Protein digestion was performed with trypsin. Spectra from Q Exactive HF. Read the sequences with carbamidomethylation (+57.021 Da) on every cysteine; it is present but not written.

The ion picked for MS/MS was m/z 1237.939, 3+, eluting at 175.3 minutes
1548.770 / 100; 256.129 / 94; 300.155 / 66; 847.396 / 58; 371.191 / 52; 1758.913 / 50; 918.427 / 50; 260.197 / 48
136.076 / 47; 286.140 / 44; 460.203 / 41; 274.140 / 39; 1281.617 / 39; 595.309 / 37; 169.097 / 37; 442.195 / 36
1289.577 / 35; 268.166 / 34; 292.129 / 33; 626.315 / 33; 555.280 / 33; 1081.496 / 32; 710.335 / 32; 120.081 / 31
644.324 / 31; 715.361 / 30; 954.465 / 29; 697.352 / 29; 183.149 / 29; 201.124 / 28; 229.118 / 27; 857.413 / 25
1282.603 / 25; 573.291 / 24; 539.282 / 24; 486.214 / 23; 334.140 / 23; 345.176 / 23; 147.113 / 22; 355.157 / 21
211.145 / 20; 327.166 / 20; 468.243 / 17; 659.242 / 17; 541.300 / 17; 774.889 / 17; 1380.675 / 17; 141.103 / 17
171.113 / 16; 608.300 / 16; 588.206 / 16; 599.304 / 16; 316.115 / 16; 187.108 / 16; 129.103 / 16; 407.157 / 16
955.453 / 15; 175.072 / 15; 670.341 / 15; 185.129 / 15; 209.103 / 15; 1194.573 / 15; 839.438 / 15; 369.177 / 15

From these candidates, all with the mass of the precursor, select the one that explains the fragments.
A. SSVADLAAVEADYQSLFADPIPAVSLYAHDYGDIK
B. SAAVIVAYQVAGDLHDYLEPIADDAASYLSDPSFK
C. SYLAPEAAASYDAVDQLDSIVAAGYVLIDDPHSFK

SSVADLAAVEADYQSLFADPIPAVSLYAHDYGDIK, candidate A.

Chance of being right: 99%
Annotation: y14 = 1548.77, b3-H2O = 256.13, internal ADL = 300.16, y7 = 847.40, internal ADLA = 371.19, y16 = 1758.91, y8 = 918.43, y2 = 260.20, Imm-Y = 136.08, internal VAD = 286.14, b5 = 460.20, b3 = 274.14, y11 = 1281.62, y5 = 595.31, internal PA = 169.10, b5-H2O = 442.20, internal PAV = 268.17, internal YQ = 292.13, b7-H2O = 626.32, b6-H2O = 555.28, y9 = 1081.50, y6 = 710.34, Imm-F = 120.08, b7 = 644.32, b8 = 715.36, b8-H2O = 697.35, internal PI-CO = 183.15, internal SL = 201.12, internal DL = 229.12, b6 = 573.29, internal FAD = 334.14, b4 = 345.18, y1 = 147.11, internal PI = 211.15, b4-H2O = 327.17, y14 2+ = 774.89, y12 = 1380.68, internal PA-CO = 141.10, internal VA = 171.11, internal EAD = 316.12, internal SV = 187.11, y1-H2O = 129.10, internal DYQ = 407.16, b2 = 175.07, internal LA = 185.13, internal AH = 209.10, y10 = 1194.57